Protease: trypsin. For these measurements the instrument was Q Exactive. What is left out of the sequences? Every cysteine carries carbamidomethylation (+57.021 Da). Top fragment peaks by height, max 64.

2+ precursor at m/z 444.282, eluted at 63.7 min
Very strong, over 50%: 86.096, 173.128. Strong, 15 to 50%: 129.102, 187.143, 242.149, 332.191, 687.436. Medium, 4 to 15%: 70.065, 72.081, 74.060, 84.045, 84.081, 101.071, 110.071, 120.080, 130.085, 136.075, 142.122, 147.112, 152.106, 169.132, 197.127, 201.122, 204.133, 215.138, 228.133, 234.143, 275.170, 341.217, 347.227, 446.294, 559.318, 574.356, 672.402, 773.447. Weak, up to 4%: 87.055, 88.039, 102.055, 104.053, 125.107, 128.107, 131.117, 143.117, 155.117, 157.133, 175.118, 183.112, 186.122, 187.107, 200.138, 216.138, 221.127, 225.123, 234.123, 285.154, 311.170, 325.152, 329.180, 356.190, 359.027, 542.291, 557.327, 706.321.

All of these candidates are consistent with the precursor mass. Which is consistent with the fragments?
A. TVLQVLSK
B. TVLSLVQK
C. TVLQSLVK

TVLQVLSK, option A.

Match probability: 99%
Labelled peaks:
- 72.081: V immonium
- 74.060: a(1)
- 84.045: Q-NH3 immonium
- 84.081: K-NH3 immonium
- 86.096: L/I immonium
- 101.071: Q immonium
- 129.102: y(1)-H2O
- 130.085: y(1)-NH3
- 147.112: y(1)
- 173.128: a(2)
- 183.112: b(2)-H2O
- 200.138: int(QV-CO)
- 201.122: b(2)
- 215.138: y(4)-NH3^2+
- 228.133: int(QV)
- 234.143: y(2)
- 242.149: int(LQ)
- 341.217: int(VLQ)
- 347.227: y(3)
- 446.294: y(4)
- 557.327: y(5)-NH3
- 574.356: y(5)
- 687.436: y(6)
Probable co-eluting peptide: LTLNLGAGK (2+), giving y(2) 204.133, y(3) 275.170, y(4) 332.191, y(6) 559.318, y(7) 672.402, y(8) 773.447